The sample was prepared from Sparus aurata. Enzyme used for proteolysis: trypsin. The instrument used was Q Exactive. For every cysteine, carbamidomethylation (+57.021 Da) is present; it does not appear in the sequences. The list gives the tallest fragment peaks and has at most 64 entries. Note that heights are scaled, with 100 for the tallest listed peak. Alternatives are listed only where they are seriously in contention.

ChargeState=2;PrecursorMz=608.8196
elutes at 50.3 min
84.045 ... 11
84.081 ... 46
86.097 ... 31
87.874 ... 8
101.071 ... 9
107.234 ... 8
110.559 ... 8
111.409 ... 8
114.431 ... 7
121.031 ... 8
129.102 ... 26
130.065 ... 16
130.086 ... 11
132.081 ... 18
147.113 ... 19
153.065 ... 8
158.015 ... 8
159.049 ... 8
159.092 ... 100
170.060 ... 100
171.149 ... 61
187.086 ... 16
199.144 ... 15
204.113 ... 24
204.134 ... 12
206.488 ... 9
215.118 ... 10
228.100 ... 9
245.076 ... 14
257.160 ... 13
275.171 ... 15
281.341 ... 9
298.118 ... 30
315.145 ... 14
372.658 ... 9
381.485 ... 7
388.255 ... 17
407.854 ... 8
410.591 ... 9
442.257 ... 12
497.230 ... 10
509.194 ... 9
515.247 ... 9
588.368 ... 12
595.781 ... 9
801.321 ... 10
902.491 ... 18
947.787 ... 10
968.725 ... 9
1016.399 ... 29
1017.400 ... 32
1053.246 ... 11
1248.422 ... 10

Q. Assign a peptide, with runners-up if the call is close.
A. WQDAQTVLQK (prob. 0.99)

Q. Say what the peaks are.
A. 84.045 (Q-NH3 immonium), 84.081 (K-NH3 immonium), 86.097 (L/I immonium), 101.071 (Q immonium), 129.102 (y1-H2O), 130.086 (y1-NH3), 147.113 (y1), 159.092 (W immonium), 257.160 (y2-H2O), 275.171 (y2), 298.118 (b2-NH3), 315.145 (b2), 388.255 (y3), 588.368 (y5), 902.491 (y8)

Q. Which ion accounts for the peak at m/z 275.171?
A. The signal at m/z 275.171 corresponds to y2, namely the last 2 residues (QK), charge 1+.

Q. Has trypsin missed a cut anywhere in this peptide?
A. No, none.

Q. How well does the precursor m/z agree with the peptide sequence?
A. Calc. m/z 608.8197, error -0.1 ppm.

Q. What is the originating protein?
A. Sorting nexin-1 (SNX1, A0A671VPE9), residues 709 to 718.